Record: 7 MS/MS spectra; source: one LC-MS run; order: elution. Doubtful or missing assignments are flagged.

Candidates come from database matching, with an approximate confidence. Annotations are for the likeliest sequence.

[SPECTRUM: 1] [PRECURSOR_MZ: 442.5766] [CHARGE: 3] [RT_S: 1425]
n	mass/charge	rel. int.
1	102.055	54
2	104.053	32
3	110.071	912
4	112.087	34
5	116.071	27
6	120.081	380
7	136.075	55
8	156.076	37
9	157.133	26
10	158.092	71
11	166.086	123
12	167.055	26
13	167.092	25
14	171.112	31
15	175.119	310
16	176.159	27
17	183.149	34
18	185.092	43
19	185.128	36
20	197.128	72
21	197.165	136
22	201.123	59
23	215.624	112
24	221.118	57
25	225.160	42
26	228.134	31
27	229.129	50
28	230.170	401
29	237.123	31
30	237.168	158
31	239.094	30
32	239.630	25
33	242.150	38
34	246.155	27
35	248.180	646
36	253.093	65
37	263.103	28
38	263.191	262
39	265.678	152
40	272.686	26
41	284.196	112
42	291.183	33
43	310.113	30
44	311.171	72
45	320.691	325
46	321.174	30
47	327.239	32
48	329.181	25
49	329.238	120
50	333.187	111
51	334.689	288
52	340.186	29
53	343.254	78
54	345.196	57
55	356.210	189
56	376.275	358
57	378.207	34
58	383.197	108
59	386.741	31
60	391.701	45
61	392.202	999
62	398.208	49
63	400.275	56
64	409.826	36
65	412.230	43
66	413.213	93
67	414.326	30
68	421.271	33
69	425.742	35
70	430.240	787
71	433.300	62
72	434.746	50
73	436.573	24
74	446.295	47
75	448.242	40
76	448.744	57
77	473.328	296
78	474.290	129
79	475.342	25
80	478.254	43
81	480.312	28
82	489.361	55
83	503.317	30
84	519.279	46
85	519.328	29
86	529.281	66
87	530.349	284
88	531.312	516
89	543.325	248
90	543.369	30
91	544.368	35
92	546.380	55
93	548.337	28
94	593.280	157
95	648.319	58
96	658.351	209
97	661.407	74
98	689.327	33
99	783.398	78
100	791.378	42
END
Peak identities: 392.202 (b5++) | 110.071 (Imm-H) | 430.240 (y4+) | 531.312 (b3+) | 230.170 (intact tag) | 120.081 (Imm-F) | 175.119 (y1+) | 334.689 (b4++) | 543.325 (y5+) | 658.351 (y6+) | 474.290 (b2+) | 215.624 (y4++) | 333.187 (y3+) | 383.197 (b5-H2O++) | 413.213 (y4-NH3+) | 783.398 (b5+) | 158.092 (y1-NH3+) | 253.093 (internal HD) | 448.744 (b6++) | 229.129 (y2-NH3+) | 398.208 (y7++) | 446.295 (a2+) | 412.230 (y4-H2O+) | 185.092 (internal PS) | 112.087 (Imm-R-NH3) | 503.317 (a3+) | 310.113 (internal GHD) | 246.155 (y2+) | 436.573 (precursor-H2O+++)
Peptide candidates:
  (+229.16)-PFGHDLPSAR, 0.99
Precursor error: -0.8 ppm
Explained intensity: 53%
Source protein: Glucose-6-phosphate 1-dehydrogenase (zwf, A0A6P1ZBF2)
Precursor neutral mass: 1324.708 Da

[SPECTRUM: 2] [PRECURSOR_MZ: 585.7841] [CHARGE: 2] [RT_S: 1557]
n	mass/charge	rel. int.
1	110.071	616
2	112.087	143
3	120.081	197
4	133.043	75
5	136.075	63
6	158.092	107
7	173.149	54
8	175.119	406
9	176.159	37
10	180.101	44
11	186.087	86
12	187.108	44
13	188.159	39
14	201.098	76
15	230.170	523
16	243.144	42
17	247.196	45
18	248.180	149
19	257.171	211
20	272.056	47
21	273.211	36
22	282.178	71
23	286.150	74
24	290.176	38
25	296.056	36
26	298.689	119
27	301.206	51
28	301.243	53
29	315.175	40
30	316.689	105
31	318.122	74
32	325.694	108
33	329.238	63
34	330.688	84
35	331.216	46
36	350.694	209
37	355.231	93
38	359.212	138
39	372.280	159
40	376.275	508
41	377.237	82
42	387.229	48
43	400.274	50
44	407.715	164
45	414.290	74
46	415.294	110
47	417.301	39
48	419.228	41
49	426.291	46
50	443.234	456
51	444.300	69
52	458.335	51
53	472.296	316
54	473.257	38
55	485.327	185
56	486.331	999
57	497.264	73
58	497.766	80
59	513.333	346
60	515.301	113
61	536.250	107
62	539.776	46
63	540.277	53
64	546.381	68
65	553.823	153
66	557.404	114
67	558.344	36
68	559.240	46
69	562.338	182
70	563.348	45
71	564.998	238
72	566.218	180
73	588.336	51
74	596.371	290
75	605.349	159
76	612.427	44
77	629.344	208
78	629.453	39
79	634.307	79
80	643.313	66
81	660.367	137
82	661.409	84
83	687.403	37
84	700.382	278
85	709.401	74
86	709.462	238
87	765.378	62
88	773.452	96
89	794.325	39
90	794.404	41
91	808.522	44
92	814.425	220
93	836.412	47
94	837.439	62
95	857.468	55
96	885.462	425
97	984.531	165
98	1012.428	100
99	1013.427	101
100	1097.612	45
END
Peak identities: 230.170 (intact tag) | 175.119 (y1+) | 120.081 (Imm-F) | 566.218 (y4+) | 605.349 (b3+) | 112.087 (Imm-R-NH3) | 158.092 (y1-NH3+) | 377.237 (b1+) | 133.043 (Imm-C(cam)) | 318.122 (y2-NH3+) | 765.378 (b4+) | 836.412 (b5+) | 794.325 (y6+)
Peptide candidates:
  (+229.16)-FLDC(+57.02)AC(+57.02)R, 0.35
Precursor neutral mass: 1169.554 Da

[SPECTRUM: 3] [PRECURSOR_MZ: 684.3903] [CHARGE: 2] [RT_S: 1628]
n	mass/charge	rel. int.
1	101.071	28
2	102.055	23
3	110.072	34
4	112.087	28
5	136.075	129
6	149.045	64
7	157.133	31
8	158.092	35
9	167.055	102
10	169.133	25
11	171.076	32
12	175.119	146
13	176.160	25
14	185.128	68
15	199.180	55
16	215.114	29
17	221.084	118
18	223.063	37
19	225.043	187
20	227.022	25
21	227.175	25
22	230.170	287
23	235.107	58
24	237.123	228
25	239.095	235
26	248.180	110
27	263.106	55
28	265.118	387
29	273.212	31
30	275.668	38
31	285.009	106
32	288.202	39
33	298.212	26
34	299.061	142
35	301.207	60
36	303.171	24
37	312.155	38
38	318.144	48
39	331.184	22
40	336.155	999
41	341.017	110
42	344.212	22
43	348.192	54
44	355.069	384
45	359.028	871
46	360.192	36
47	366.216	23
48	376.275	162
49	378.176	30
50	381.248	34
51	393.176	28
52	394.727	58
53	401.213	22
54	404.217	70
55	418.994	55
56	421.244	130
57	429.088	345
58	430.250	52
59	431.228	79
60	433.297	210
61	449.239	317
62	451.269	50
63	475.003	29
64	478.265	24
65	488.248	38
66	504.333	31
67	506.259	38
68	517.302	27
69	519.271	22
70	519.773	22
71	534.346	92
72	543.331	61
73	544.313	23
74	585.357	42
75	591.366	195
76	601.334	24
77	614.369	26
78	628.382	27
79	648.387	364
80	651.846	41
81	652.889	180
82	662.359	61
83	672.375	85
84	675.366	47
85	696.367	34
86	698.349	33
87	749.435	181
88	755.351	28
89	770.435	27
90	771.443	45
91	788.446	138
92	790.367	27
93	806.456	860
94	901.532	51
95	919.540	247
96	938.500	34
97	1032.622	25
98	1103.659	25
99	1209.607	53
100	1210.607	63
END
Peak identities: 336.155 (b3+) | 806.456 (y7+) | 265.118 (b2+) | 648.387 (y5+) | 449.239 (b4+) | 230.170 (intact tag) | 919.540 (y8+) | 237.123 (a2+) | 433.297 (y2+) | 591.366 (y4+) | 749.435 (y6+) | 376.275 (y1+) | 788.446 (y7-H2O+) | 421.244 (a4+) | 136.075 (Imm-Y) | 534.346 (y3+) | 431.228 (b4-H2O+) | 185.128 (internal AL) | 543.331 (y10-H2O++) | 235.107 (internal YA) | 394.727 (y7-H2O++) | 199.180 (internal LI-CO) | 348.192 (internal YAL) | 901.532 (y8-H2O+) | 451.269 (y8-H2O++) | 318.144 (b3-H2O+) | 157.133 (internal AL-CO) | 298.212 (internal ALI) | 1103.659 (y10+) | 1032.622 (y9+) | 227.175 (internal LI) | 601.334 (b6-H2O+) | 544.313 (b5-H2O+) | 366.216 (y6-H2O++)
Peptide candidates:
  TYALIGTGGTGK(+229.16), 0.99
Precursor error: +0.1 ppm
Explained intensity: 53%
Source protein: Elongation factor G (fusA, A0A6P1ZPD8)
Precursor neutral mass: 1366.766 Da

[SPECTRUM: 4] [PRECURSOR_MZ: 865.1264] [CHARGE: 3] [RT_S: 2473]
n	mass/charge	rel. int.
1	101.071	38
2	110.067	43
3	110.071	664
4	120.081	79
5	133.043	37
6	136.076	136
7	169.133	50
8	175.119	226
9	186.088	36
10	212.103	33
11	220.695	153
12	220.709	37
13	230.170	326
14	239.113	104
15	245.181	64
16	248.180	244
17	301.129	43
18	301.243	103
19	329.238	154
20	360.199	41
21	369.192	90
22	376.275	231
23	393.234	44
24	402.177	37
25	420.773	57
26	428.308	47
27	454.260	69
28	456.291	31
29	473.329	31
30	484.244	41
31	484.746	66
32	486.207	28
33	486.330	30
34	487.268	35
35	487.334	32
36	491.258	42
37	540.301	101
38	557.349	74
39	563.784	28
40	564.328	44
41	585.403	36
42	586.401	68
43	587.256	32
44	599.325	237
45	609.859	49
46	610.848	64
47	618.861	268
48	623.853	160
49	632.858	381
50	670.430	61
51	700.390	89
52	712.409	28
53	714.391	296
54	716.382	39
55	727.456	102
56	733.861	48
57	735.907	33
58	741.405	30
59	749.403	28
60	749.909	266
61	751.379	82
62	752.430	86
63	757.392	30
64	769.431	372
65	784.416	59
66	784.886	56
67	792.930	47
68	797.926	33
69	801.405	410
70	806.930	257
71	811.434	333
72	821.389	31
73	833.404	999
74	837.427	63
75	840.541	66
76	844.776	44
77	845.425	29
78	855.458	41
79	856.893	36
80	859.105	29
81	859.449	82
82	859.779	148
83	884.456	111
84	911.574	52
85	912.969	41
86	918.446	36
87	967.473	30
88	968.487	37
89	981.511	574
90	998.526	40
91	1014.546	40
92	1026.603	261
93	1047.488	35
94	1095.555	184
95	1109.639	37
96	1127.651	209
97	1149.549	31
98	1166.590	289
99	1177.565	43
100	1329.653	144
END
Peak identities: 110.071 (Imm-H) | 981.511 (y10+) | 632.858 (b10++) | 769.431 (y8+) | 230.170 (intact tag) | 714.391 (b11++) | 1166.590 (y12+) | 749.909 (b12++) | 1026.603 (b8+) | 806.930 (b13++) | 599.325 (y6+) | 175.119 (y1+) | 1127.651 (b9+) | 1095.555 (y11+) | 623.853 (b10-H2O++) | 329.238 (b1+) | 859.779 (precursor-NH3+++ M+1) | 1329.653 (y13+) | 136.076 (Imm-Y) | 884.456 (y9+) | 239.113 (internal TH) | 301.243 (a1+) | 727.456 (b5+) | 859.449 (precursor-NH3+++) | 557.349 (b3+) | 840.541 (b6+) | 670.430 (b4+) | 911.574 (b7+) | 733.861 (y14++) | 428.308 (b2+) | 301.129 (internal HY) | 491.258 (y10++) | 912.969 (b15++) | 855.458 (b14++) | 360.199 (y3+) | 101.071 (Imm-Q) | 402.177 (internal THY) | 1109.639 (b9-H2O+) | 186.088 (internal AN) | 797.926 (b13-H2O++) | 212.103 (internal NP) | 486.207 (internal HYAN) | 712.409 (y7+)
Peptide candidates:
  (+229.16)-VVELGLADTHYANPN(+0.98)GLPAAGQR, 0.99
Precursor error: +2.9 ppm
Explained intensity: 57%
Precursor neutral mass: 2592.357 Da

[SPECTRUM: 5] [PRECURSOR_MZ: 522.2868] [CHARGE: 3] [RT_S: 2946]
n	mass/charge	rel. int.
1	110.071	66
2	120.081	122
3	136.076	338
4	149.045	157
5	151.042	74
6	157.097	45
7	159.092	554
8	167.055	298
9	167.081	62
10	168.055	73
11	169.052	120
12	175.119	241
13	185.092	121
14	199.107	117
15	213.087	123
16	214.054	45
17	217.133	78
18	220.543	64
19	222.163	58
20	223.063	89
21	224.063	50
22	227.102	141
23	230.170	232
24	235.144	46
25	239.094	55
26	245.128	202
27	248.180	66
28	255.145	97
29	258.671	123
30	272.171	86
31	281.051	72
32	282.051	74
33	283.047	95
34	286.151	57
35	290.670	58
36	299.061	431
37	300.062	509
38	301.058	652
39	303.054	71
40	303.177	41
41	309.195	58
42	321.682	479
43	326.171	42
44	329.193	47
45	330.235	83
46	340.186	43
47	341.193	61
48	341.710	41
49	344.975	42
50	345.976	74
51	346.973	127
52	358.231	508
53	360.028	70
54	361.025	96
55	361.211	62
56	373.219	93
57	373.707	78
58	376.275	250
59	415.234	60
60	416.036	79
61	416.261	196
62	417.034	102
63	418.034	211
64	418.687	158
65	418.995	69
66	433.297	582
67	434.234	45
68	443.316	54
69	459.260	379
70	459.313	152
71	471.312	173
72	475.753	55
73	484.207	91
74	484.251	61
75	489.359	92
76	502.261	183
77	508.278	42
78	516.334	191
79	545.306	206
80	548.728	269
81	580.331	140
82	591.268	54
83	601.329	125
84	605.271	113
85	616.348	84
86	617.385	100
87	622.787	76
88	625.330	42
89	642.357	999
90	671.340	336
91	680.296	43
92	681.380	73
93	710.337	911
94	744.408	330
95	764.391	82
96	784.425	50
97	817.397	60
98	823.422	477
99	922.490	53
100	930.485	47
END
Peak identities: 642.357 (y5+) | 710.337 (b4+) | 321.682 (y5++) | 823.422 (b5+) | 175.119 (y1+) | 230.170 (intact tag) | 545.306 (y4+) | 416.261 (y3+) | 120.081 (Imm-F) | 361.211 (b1+) | 286.151 (y2-NH3+) | 922.490 (b6+) | 340.186 (internal PEI) | 326.171 (internal VPE) | 508.278 (b2+) | 625.330 (y5-NH3+) | 303.177 (y2+)
Peptide candidates:
  (+229.16)-MFSDLVPEIQR as its M+1 isotope, 0.99
Explained intensity: 27%
Precursor neutral mass: 1563.839 Da (M+1 peak)

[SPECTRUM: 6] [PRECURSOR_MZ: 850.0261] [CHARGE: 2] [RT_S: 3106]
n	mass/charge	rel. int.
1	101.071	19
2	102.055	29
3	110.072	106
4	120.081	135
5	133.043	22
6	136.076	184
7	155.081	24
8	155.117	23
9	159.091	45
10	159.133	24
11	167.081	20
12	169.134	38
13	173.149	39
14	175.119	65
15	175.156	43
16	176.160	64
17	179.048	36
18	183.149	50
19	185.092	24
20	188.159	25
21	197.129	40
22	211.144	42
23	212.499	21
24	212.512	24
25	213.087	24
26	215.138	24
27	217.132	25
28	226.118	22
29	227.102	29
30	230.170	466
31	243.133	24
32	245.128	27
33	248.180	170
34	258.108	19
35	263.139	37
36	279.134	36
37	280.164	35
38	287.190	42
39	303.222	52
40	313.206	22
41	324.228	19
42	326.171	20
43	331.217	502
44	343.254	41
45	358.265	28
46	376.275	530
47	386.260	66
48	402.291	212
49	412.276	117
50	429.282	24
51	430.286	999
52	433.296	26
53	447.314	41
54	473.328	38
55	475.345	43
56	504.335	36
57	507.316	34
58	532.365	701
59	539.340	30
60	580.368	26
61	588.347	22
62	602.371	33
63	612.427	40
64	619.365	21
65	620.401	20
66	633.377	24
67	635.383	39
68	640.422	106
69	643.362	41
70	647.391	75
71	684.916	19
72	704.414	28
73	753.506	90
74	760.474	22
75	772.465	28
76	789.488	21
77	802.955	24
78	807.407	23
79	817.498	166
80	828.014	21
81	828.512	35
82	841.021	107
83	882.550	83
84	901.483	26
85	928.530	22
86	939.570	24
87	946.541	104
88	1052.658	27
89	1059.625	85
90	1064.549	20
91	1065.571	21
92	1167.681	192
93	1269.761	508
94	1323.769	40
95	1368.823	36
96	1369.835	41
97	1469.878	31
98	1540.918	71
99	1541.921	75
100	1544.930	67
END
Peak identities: 430.286 (b2+) | 532.365 (y3+) | 376.275 (y1+) | 1269.761 (y10+) | 331.217 (b1+) | 230.170 (intact tag) | 402.291 (a2+) | 1167.681 (b9+) | 817.498 (y6+) | 412.276 (b2-H2O+) | 841.021 (precursor-H2O++) | 640.422 (b4+) | 946.541 (y7+) | 753.506 (b5+) | 1059.625 (y8+) | 882.550 (b6+) | 647.391 (y4+) | 303.222 (a1+) | 183.149 (internal PI-CO) | 475.345 (y2+) | 211.144 (internal PI) | 1369.835 (y11+ M+1) | 1323.769 (b11+) | 197.129 (internal VP) | 612.427 (a4+) | 635.383 (y10++) | 169.134 (internal VP-CO) | 1368.823 (y11+) | 102.055 (Imm-E) | 358.265 (y1-H2O+) | 1052.658 (b8+) | 215.138 (internal LE-CO) | 243.133 (internal LE) | 939.570 (b7+) | 928.530 (y7-H2O+) | 760.474 (y5+) | 324.228 (internal PIL) | 684.916 (y11++)
Peptide candidates:
  (+229.16)-TVPILEGLDGVK(+229.16), 0.99
Precursor error: +2.5 ppm
Explained intensity: 70%
Source protein: Tyrosine--tRNA ligase (tyrS, A0A6P1ZFN9)
Precursor neutral mass: 1698.038 Da

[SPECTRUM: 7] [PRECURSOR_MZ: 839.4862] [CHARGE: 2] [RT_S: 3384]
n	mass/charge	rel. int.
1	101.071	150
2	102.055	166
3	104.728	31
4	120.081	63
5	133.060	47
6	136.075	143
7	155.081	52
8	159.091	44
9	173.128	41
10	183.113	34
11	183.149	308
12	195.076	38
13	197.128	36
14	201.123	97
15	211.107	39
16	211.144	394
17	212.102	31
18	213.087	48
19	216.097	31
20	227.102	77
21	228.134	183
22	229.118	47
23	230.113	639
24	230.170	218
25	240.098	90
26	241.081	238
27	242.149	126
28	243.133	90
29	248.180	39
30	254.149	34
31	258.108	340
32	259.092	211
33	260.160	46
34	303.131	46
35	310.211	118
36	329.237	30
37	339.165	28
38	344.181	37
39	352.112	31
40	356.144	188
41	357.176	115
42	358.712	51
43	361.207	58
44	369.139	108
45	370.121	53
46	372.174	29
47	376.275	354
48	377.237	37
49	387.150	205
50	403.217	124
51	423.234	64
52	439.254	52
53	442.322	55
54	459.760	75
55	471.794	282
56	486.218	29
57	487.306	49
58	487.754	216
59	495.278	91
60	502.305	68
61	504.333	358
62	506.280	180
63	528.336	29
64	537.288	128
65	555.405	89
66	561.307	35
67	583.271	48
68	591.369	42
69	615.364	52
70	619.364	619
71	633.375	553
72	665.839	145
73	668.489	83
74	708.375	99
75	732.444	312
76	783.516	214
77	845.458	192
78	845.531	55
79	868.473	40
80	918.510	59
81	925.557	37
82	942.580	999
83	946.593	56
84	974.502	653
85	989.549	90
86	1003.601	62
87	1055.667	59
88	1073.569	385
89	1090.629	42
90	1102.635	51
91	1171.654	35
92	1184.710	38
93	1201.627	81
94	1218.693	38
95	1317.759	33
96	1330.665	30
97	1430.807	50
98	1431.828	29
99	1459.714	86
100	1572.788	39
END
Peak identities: 230.170 (intact tag) | 783.516 (b5+) | 101.071 (Imm-Q) | 136.075 (Imm-Y) | 242.149 (y2-H2O+) | 243.133 (y2-NH3+) | 555.405 (b3+) | 668.489 (b4+) | 1003.601 (b7+) | 361.207 (y3+) | 442.322 (b2+) | 260.160 (y2+) | 1090.629 (b8+) | 1218.693 (b9+) | 344.181 (y3-NH3+) | 1317.759 (b10+) | 329.237 (b1+)
Peptide candidates:
  (+229.16)-VIIIDYGSQVTQL, 0.90
Precursor error: +1.6 ppm
Explained intensity: 12%
Source protein: GMP synthase [glutamine-hydrolyzing] (guaA, A0A6M4X9F0)
Precursor neutral mass: 1676.958 Da

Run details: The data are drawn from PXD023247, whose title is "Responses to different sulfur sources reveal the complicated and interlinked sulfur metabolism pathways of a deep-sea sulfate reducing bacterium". Sample source (organism): Oceanidesulfovibrio marinus. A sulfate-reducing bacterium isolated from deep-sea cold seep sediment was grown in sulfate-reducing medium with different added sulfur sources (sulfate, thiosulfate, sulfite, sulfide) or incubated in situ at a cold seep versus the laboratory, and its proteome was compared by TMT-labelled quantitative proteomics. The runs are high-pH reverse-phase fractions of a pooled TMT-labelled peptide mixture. Peptides were produced with trypsin as the protease. Instrument: Q Exactive Plus, HCD.